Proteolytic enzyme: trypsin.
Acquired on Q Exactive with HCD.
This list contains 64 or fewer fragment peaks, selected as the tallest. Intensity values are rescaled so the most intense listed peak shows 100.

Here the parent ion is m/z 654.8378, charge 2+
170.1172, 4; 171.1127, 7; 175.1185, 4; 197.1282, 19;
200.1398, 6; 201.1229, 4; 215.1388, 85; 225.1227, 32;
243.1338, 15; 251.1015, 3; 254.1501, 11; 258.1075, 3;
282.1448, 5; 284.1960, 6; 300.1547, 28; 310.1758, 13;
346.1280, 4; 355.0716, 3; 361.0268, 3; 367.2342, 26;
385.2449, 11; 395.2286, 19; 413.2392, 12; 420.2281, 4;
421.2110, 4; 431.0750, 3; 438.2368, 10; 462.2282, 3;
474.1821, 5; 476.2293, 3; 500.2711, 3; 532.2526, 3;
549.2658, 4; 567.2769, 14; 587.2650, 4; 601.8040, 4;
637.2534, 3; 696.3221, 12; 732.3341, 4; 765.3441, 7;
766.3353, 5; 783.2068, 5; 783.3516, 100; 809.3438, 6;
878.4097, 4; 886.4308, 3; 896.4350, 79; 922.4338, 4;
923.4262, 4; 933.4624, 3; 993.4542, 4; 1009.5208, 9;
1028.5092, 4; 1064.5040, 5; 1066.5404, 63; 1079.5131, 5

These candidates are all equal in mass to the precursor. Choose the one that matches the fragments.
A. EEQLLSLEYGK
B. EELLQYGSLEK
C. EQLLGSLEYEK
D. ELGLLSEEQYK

D, sequence ELGLLSEEQYK.

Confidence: 99%
Fragment assignments:
- 171.1127: LG internal
- 201.1229: LS internal
- 215.1388: a2
- 225.1227: b2-H2O
- 243.1338: b2
- 258.1075: EQ internal
- 282.1448: b3-H2O
- 284.1960: LGL internal
- 300.1547: b3
- 310.1758: y2
- 385.2449: a4
- 395.2286: b4-H2O
- 413.2392: b4
- 421.2110: y3-NH3
- 438.2368: y3
- 474.1821: SEEQ internal
- 549.2658: y4-H2O
- 567.2769: y4
- 696.3221: y5
- 765.3441: y6-H2O
- 783.3516: y6
- 896.4350: y7
- 1009.5208: y8
- 1066.5404: y9